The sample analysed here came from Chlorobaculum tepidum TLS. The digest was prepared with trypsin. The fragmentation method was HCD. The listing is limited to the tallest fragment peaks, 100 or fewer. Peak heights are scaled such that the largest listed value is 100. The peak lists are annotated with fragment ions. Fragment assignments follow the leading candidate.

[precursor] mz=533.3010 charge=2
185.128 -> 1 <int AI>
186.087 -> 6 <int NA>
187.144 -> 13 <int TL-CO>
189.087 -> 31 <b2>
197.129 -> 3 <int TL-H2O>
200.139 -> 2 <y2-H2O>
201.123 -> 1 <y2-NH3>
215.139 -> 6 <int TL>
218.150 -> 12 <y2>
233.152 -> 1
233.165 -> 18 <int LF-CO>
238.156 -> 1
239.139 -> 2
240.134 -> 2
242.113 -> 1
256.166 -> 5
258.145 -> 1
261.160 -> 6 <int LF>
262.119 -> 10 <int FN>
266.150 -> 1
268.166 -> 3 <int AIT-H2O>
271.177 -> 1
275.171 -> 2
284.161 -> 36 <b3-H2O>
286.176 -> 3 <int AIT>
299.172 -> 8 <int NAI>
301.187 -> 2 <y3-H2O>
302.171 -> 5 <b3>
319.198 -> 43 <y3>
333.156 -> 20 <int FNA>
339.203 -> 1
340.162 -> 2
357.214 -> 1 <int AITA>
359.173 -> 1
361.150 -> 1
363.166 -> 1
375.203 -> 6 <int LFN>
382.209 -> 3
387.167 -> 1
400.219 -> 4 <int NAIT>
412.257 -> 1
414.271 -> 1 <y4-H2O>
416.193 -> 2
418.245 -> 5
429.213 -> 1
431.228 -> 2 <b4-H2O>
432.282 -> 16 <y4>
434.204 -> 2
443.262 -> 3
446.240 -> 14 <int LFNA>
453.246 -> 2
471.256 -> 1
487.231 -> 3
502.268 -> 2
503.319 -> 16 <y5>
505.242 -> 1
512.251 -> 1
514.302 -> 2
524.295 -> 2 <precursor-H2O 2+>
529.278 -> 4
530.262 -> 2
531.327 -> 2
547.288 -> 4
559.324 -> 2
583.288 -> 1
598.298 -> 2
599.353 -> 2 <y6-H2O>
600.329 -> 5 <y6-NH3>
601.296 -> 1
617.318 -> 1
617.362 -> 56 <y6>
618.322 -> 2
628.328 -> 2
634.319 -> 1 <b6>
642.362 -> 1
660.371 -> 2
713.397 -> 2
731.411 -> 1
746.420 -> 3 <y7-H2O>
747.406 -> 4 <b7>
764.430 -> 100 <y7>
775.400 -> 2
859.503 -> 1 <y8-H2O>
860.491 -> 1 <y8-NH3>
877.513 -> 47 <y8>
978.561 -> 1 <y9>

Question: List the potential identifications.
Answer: STLFNAITAK - 99%

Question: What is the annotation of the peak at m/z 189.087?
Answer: Ion b2 is the peak at m/z 189.087: the first 2 residues (ST), charge 1+.

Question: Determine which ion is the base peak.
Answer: At m/z 764.430: y7, corresponding to the last 7 residues (FNAITAK), charge 1+.

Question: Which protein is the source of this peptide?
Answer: Ribosome-binding ATPase YchF (ychF, Q8KFN7), residues 16 to 25.

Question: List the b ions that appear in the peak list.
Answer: b2, b3, b6 and b7.